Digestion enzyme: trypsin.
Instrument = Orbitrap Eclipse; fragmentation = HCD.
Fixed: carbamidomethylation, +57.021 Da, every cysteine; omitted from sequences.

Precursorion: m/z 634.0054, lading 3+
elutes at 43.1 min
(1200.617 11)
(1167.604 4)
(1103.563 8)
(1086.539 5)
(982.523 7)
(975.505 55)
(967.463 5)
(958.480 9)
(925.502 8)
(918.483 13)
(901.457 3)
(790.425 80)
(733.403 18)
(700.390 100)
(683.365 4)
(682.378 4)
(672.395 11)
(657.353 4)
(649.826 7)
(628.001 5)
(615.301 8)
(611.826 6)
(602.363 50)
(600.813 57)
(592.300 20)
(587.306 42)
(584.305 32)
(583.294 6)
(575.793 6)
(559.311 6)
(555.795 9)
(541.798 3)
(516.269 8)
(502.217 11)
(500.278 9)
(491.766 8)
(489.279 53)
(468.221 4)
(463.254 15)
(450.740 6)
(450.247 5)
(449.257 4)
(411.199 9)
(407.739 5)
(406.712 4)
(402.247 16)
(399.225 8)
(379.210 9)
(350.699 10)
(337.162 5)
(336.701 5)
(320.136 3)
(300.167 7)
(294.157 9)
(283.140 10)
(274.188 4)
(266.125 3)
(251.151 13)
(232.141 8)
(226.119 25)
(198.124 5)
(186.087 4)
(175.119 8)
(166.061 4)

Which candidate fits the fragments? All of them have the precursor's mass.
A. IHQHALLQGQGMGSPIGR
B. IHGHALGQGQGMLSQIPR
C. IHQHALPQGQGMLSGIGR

Which one? C, IHQHALPQGQGMLSGIGR.

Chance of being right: 99%
Ions assigned: 175.119 y1, 232.141 y2, 402.247 y4, 489.279 y5, 602.363 y6, 733.403 y7, 790.425 y8, 918.483 y9, 975.505 y10, 1103.563 y11, 1200.617 y12, 600.813 y12²⁺, 657.353 y13²⁺, 251.151 b2, 379.210 b3, 516.269 b4, 587.306 b5, 294.157 b5²⁺, 700.390 b6, 350.699 b6²⁺, 399.225 b7²⁺, 925.502 b8, 463.254 b8²⁺, 982.523 b9, 491.766 b9²⁺, 555.795 b10²⁺, 1167.604 b11, 584.305 b11²⁺, 649.826 b12²⁺, 901.457 y9-NH3, 450.740 y9-H2O²⁺, 958.480 y10-NH3, 1086.539 y11-NH3, 592.300 y12-NH3²⁺, 682.378 b6-H2O, 683.365 b6-NH3, 575.793 b11-NH3²⁺, 559.311 a5, 672.395 a6, 628.001 prec-H2O³⁺, 186.087 internal QG, 198.124 internal PQ-CO, 226.119 internal PQ, 266.125 internal HQ, 283.140 internal PQG, 337.162 internal QHA, 411.199 internal PQGQ, 450.247 internal QHAL, 468.221 internal PQGQG